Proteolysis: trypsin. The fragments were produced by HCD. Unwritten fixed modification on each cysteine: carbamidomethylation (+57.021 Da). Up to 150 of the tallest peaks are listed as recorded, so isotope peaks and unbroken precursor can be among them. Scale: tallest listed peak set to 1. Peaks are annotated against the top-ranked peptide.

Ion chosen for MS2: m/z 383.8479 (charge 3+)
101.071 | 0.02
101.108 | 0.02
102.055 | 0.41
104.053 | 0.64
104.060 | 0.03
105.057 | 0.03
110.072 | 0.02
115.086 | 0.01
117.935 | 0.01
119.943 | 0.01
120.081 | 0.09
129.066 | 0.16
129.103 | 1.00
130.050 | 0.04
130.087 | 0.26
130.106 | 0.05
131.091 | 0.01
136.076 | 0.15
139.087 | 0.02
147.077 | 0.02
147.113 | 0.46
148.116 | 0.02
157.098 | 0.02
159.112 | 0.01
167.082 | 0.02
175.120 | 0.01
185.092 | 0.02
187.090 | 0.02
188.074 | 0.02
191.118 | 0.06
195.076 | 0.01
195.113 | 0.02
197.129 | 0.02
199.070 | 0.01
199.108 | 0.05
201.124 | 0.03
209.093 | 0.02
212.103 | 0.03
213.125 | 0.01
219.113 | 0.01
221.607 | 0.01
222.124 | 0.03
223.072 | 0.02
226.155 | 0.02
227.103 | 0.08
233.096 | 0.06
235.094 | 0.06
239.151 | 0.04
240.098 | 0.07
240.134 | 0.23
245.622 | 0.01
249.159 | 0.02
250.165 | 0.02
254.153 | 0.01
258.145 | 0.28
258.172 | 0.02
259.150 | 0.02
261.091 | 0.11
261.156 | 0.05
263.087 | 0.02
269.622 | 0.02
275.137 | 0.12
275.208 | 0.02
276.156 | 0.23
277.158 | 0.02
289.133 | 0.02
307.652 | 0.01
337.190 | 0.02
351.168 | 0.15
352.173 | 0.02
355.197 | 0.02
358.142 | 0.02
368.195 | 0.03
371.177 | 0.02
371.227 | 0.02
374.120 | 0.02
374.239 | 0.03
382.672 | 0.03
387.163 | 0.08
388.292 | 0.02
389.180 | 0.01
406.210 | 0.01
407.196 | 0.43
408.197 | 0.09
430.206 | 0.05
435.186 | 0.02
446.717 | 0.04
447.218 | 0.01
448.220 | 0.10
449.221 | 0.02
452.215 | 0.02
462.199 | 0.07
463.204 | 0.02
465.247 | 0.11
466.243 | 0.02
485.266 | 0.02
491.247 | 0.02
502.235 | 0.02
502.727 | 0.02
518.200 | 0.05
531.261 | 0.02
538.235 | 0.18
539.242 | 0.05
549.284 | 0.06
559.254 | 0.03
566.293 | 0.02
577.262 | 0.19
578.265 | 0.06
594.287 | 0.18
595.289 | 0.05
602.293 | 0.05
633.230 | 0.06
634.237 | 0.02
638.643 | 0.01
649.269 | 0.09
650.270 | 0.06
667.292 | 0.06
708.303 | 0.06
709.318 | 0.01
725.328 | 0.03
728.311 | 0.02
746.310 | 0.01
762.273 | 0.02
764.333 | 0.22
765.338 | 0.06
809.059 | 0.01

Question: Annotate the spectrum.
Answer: 147.113 -> y1; 276.156 -> y2; 407.196 -> y3; 538.235 -> y4; 269.622 -> y4++; 764.333 -> y6; 446.717 -> y7++; 129.103 -> y1-H2O; 130.087 -> y1-NH3; 258.145 -> y2-H2O; 649.269 -> y5-H2O; 502.235 -> y8-NH3++; 240.098 -> b2-H2O; 368.195 -> b3-H2O; 185.092 -> b3-NH3++; 465.247 -> b4-H2O; 594.287 -> b5-H2O; 725.328 -> b6-H2O; 102.055 -> a1; 199.108 -> internal-PE-CO; 209.093 -> internal-PE-H2O; 226.155 -> internal-KP; 227.103 -> internal-PE; 233.096 -> internal-EM-CO; 235.094 -> internal-MM-CO; 261.091 -> internal-EM; 263.087 -> internal-MM; 337.190 -> internal-KPE-H2O; 355.197 -> internal-KPE; 358.142 -> internal-PEM; 101.071 -> immonium Q; 101.108 -> immonium K; 104.053 -> immonium M; 105.057 -> immonium M isotope; 130.106 -> y1-H2O isotope; 131.091 -> y1-NH3 isotope; 148.116 -> y1 isotope; 259.150 -> y2-H2O isotope; 277.158 -> y2 isotope; 408.197 -> y3 isotope; 447.218 -> y7++ isotope; 539.242 -> y4 isotope; 595.289 -> b5-H2O isotope; 650.270 -> y5-H2O isotope; 765.338 -> y6 isotope

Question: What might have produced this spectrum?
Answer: EQKPEMMEK
Probability correct: 99%
Alternative assignments: none

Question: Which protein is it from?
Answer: Transcription termination factor 2 (TTF2, Q9UNY4), residues 168 to 176.

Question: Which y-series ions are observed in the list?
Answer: y1, y2, y3, y4, y6 and y7.

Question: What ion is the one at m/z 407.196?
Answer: mz=407.196; ion=y3; description=the last 3 residues (MEK), charge 1+